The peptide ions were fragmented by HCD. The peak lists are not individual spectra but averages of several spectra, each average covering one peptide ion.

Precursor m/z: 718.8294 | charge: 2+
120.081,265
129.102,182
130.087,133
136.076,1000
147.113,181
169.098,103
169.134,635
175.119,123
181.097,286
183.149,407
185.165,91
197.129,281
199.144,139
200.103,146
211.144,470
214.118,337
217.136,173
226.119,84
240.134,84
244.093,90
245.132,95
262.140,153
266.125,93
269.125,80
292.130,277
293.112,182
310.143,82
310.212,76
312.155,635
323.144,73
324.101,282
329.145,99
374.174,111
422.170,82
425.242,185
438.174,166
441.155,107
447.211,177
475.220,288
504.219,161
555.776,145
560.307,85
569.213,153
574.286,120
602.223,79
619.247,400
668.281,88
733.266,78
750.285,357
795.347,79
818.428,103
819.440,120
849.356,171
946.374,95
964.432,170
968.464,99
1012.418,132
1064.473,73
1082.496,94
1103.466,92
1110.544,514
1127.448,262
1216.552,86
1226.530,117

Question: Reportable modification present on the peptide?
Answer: Yes, it is modified: deamidation on N8.

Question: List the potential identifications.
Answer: LPVDYVMN(+0.98)GHQY
Probability: 99%

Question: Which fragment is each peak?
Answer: Imm-Y = 136.076, int(PVD) = 312.155, b2 = 211.144, a2 = 183.149, y5 = 619.247, y6 = 750.285, int(PVDY) = 475.220, y2-18 = 292.130, y9 = 1127.448, b4 = 425.242, y2-17 = 293.112, y7 = 849.356, int(N(+0.98)GHQ) = 438.174, y4 = 504.219, y8 = 1012.418, int(PVDYV) = 574.286, y10 = 1226.530, int(MN(+0.98)GH) = 441.155, y2 = 310.143, y5-17 = 602.223, y6-17 = 733.266, b3 = 310.212, int(GHQ) = 323.144

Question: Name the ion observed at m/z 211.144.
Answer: At m/z 211.144: b2, corresponding to the first 2 residues (LP), charge 1+.

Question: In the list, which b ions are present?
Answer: b2, b3 and b4.

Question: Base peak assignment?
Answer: That's Imm-Y at m/z 136.076, in other words the immonium ion of tyrosine.

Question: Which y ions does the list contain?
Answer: y2, y4, y5, y6, y7, y8, y9 and y10.